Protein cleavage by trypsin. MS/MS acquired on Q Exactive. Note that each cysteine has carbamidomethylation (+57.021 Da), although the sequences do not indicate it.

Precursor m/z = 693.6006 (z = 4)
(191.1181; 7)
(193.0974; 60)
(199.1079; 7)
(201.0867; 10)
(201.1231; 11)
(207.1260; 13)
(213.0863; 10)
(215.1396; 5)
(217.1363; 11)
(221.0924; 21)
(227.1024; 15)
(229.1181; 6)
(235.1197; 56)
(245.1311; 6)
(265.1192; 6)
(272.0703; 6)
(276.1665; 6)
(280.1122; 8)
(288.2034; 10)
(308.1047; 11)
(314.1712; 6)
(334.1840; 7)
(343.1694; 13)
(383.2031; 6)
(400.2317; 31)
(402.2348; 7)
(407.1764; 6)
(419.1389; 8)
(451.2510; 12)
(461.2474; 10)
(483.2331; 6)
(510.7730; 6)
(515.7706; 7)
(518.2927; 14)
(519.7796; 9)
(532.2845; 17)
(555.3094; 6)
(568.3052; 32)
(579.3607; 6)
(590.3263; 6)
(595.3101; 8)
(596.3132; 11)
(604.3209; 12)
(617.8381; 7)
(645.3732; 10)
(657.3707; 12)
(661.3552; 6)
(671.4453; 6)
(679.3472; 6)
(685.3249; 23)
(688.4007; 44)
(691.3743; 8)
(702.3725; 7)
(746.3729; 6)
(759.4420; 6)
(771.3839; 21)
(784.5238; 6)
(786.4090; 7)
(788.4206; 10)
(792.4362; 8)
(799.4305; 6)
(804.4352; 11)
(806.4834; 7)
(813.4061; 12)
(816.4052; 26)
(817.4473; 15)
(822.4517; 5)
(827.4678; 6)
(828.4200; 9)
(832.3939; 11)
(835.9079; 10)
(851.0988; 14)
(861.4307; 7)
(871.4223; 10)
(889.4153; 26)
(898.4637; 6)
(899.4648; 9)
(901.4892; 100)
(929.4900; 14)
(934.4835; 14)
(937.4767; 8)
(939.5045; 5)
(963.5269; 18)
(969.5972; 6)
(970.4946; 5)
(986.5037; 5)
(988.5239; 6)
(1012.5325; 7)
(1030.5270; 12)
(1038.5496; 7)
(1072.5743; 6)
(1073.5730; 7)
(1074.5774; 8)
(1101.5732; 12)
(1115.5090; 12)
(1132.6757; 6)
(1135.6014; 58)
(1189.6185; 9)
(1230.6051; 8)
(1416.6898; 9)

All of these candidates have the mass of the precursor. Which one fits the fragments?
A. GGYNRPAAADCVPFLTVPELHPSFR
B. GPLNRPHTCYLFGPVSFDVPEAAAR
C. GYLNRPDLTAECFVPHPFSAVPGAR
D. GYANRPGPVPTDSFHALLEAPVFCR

C, GYLNRPDLTAECFVPHPFSAVPGAR. Matches (b and y ions) = 0 for A, 2 for B, 25 for C and 3 for D.

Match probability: 99%
Marked peaks: 193.0974: a2+, 201.0867: internal AE, 201.1231: internal DL-CO, 207.1260: internal PH-CO, 213.0863: internal PD, 215.1396: internal LT, 221.0924: b2+, 229.1181: internal DL, 235.1197: internal PH, 245.1311: internal PF, 280.1122: internal CF-CO, 308.1047: internal CF, 383.2031: y4-NH3+, 400.2317: y4+, 407.1764: internal CFV, 451.2510: y9++, 461.2474: y13+++, 483.2331: internal NRPD, 510.7730: y10-H2O++, 515.7706: b9++, 519.7796: y10++, 568.3052: y11++, 604.3209: b5+, 617.8381: y12++, 657.3707: y7+, 679.3472: y24++++, 691.3743: y13++, 771.3839: y14++, 804.4352: y8+, 813.4061: y22+++, 816.4052: b7+, 835.9079: y15++, 851.0988: y23+++, 871.4223: y16++, 901.4892: y9+, 929.4900: b8+, 1012.5325: b9-H2O+, 1030.5270: b9+, 1038.5496: y10+, 1073.5730: a10+, 1074.5774: a10+ isotope, 1101.5732: b10+, 1135.6014: y11+, 1230.6051: b11+